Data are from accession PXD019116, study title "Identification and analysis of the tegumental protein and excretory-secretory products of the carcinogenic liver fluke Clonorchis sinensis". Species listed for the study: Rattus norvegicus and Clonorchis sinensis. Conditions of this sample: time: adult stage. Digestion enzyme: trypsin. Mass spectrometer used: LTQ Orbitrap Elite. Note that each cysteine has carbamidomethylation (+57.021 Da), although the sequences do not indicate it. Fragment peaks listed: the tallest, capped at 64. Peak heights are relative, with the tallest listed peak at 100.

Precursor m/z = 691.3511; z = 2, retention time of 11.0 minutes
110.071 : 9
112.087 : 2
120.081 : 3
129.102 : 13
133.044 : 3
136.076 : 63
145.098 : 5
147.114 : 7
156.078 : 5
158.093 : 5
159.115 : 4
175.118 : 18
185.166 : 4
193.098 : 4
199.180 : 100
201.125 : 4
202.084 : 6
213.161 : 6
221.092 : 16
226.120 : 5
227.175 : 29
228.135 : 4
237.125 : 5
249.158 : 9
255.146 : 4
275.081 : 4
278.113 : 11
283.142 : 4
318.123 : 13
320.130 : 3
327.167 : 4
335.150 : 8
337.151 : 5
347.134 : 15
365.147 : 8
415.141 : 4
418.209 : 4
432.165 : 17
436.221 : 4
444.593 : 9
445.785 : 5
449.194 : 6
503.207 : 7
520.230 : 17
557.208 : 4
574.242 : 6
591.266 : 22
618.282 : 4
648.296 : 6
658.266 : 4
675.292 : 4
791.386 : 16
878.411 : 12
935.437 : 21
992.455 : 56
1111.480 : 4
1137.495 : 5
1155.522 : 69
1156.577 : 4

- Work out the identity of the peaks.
  199.180 -> a2 | 1155.522 -> y11 | 136.076 -> imm. Y | 992.455 -> y10 | 227.175 -> b2 | 591.266 -> y5 | 935.437 -> y9 | 175.118 -> y1 | 432.165 -> y3-NH3 | 520.230 -> y4 | 791.386 -> y7 | 221.092 -> int(YG) | 318.123 -> y2-NH3 | 878.411 -> y8 | 278.113 -> int(YGG) | 365.147 -> int(YGGS) | 335.150 -> y2 | 503.207 -> y4-NH3 | 449.194 -> y3 | 202.084 -> int(GGS) | 574.242 -> y5-NH3 | 1137.495 -> y11-H2O | 158.093 -> y1-NH3 | 201.125 -> int(VT) | 275.081 -> int(NC) | 675.292 -> y6-NH3 | 193.098 -> int(YG-CO) | 133.044 -> imm. C(cam) | 112.087 -> imm. R-NH3

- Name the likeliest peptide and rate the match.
  IIYGGSVTAANCR
Est. probability: 0.99

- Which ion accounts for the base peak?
  m/z 199.180 is a2: the first 2 residues (II), charge 1+, minus CO.